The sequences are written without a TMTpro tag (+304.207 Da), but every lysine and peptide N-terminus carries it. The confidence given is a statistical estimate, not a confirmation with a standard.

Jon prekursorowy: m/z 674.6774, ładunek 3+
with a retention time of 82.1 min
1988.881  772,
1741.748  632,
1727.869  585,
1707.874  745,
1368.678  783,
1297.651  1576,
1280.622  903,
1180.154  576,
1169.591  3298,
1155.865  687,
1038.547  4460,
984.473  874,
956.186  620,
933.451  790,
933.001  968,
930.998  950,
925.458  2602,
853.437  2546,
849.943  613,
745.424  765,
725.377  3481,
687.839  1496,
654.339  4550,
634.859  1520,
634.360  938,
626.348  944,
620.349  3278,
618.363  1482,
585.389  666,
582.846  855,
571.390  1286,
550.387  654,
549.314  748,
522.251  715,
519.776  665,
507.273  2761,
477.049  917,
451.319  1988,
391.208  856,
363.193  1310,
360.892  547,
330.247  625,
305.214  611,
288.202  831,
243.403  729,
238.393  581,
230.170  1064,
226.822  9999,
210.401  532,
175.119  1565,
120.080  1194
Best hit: SDFAQMLD[Dehydrated]AHANFLR
Confidence: 0.85
Competing matches: other [0.15]
Modified residues: dehydration on D8; Chemical formula: C84[13C]7H137N23[15N]2O25S; Precursor mass error: -0.5 ppm; Cleavages seen: 10 of 14
Identified fragments: 175.119 = y1+ +R; 288.202 = y2+ +L; 549.314 = y4+ +NF; 620.349 = y5+ +A; 925.458 = y8+ +D[Dehydrated]AH; 1038.547 = y9+ +L; 519.776 = y9++; 1169.591 = y10+ +M; 1297.651 = y11+ +Q; 1368.678 = y12+ +A; 507.273 = b2+ +SD; 654.339 = b3+ +F; 725.377 = b4+ +A; 853.437 = b5+ +Q; 984.473 = b6+ +M; 1280.622 = y11-NH3+; 626.348 = a3+; 120.080 = imm(F); 305.214 = intact tag

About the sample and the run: Proteins were digested with trypsin. Spectrometer: Orbitrap Fusion Lumos.